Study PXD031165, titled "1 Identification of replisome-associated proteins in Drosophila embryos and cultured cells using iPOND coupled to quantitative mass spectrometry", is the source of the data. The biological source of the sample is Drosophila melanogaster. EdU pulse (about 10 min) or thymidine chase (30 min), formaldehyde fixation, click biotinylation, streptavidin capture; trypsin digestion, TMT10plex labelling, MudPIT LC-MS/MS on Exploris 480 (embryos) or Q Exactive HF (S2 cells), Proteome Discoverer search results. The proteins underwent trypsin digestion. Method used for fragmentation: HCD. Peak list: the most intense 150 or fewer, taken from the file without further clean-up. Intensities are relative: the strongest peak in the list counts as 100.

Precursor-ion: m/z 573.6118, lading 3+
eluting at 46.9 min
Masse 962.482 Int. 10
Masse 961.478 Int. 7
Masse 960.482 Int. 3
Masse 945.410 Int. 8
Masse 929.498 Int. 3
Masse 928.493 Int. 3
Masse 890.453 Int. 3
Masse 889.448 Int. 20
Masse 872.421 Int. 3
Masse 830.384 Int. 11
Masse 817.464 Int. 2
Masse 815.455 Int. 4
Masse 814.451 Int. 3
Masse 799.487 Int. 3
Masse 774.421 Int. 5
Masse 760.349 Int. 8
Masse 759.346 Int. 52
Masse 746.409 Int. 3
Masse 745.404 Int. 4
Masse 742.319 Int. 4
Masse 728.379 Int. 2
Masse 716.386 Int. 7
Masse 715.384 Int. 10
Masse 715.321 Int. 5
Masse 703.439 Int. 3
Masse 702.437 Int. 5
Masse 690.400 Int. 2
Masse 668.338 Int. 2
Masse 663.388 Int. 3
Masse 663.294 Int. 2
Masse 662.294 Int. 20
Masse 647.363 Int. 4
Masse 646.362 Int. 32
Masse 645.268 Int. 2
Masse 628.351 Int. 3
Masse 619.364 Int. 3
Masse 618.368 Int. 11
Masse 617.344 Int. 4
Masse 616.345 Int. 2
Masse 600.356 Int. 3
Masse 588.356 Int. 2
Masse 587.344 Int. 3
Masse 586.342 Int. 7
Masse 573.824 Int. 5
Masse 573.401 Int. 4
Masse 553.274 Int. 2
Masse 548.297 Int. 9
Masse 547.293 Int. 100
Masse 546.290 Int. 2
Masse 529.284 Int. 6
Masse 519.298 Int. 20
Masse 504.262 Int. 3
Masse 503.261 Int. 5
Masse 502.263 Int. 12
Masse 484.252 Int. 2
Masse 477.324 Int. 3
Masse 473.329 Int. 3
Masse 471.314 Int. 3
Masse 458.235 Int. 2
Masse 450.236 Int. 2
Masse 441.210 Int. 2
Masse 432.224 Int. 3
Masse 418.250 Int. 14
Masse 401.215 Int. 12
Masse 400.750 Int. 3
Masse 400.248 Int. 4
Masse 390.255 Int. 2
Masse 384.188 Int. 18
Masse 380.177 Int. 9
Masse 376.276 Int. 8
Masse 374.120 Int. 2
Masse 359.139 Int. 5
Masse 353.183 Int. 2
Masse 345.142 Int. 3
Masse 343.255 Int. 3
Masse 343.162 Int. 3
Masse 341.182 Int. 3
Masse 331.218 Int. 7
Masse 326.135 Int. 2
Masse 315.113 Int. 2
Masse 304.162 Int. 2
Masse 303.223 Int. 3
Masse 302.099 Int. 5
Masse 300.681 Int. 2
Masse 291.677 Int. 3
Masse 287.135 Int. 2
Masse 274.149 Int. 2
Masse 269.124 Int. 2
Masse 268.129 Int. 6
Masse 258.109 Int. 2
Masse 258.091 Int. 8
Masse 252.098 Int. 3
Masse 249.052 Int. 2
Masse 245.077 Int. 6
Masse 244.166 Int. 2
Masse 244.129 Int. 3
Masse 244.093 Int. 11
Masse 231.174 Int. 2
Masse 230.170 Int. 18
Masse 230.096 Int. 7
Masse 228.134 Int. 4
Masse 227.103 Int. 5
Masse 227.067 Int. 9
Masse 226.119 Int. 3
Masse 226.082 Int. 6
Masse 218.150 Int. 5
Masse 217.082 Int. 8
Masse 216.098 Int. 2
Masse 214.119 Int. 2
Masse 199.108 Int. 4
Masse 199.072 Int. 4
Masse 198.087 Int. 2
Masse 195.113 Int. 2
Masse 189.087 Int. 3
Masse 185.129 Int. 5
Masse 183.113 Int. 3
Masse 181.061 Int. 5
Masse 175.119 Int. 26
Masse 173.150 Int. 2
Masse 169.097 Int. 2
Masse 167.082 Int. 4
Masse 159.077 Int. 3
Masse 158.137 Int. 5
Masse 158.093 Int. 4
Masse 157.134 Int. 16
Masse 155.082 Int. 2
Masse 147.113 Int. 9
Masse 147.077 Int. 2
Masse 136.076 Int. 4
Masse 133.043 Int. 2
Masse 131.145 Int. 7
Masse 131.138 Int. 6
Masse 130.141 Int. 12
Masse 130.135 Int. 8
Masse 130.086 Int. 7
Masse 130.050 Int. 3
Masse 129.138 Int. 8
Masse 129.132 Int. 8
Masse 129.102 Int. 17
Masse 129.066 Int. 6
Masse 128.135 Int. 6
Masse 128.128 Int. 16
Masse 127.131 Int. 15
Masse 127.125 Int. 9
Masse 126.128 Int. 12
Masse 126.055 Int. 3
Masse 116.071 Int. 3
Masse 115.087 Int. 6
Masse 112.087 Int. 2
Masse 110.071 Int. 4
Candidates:
* [+229.1629]-TSEVQDAPC[+57.0215]TPER	confident
Chemical formula: C67[13C]4H116N19[15N]O27S
Theoretical neutral mass: 1717.8144 Da
Precursor mass error: -0.5 ppm
Share of listed intensity explained: 65%
Backbone bonds with an ion: 12 of 12
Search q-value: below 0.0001
Neutral mass: 1717.814 Da
Residues the ladder does not order: none
Fragment assignments: 112.087 -> imm. R-NH3, 126.128 -> tag reporter, 127.125 -> tag reporter, 127.131 -> tag reporter, 128.128 -> tag reporter, 128.135 -> tag reporter, 129.132 -> tag reporter, 129.138 -> tag reporter, 130.135 -> tag reporter, 130.141 -> tag reporter, 131.138 -> tag reporter, 131.145 -> tag reporter, 133.043 -> imm. C(cam), 158.093 -> y1-NH3, 169.097 -> internal AP, 175.119 -> y1, 189.087 -> internal SE-CO, 199.072 -> internal SE-H2O, 199.108 -> internal TP, 216.098 -> internal QD-CO, 217.082 -> internal SE, 227.103 -> internal PE, 228.134 -> internal VQ, 230.096 -> internal PC[+57.0215]-CO, 230.170 -> cleaved tag, 231.174 -> cleaved tag 13C, 244.093 -> internal QD, 258.091 -> internal PC[+57.0215], 287.135 -> y2-NH3, 303.223 -> a1, 304.162 -> y2, 331.218 -> b1, 343.162 -> internal VQD, 359.139 -> internal PC[+57.0215]T, 380.177 -> y6²⁺, 384.188 -> y3-NH3, 390.255 -> a2, 401.215 -> y3, 418.250 -> b2, 484.252 -> y4-H2O, 502.263 -> y4, 519.298 -> a3, 529.284 -> b3-H2O, 547.293 -> b3, 548.297 -> b3 13C, 618.368 -> a4, 628.351 -> b4-H2O, 645.268 -> y5-NH3, 646.362 -> b4, 647.363 -> b4 13C, 662.294 -> y5, 663.294 -> y5 13C, 742.319 -> y6-NH3, 759.346 -> y6, 760.349 -> y6 13C, 774.421 -> b5, 830.384 -> y7, 872.421 -> b6-NH3, 889.448 -> b6, 890.453 -> b6 13C, 945.410 -> y8, 960.482 -> b7